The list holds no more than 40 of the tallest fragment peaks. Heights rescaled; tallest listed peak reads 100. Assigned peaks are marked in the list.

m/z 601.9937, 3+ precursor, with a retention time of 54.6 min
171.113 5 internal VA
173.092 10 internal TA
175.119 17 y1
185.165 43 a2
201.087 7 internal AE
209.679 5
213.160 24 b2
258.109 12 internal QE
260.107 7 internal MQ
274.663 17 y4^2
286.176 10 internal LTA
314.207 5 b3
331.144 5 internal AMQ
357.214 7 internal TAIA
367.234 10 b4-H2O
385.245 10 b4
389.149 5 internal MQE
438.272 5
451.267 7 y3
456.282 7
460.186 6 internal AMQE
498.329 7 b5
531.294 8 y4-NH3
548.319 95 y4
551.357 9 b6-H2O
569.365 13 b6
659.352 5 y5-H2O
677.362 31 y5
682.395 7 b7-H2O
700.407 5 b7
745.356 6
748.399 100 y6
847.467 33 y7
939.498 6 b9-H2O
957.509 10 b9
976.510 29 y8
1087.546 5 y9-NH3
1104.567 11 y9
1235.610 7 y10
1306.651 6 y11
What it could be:
1. VLTAIAMQEVAEPYIR (prob. 0.99)
Modifications: none
Formula: C81H134N20O24S
Monoisotopic mass: 1802.9601 Da
Precursor error: -0.4 ppm
Explained intensity: 96%
Cleavages seen: 13 of 15
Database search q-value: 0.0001
Species: Synechocystis sp.
Order taken from the database: V1-L2, Y14-I15

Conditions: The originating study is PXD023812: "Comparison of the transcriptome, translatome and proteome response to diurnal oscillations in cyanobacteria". The specimen is from Synechocystis sp. PCC 6803 substr. GT-I. Recorded for this sample: strain: PCC 6803 substrain GT-I; material: cells; medium: BG-11; setting: turbidostat photobioreactor, artificial day-night light regime, 7% CO2. Protease used: trypsin. Which instrument and fragmentation? Q Exactive HF and HCD.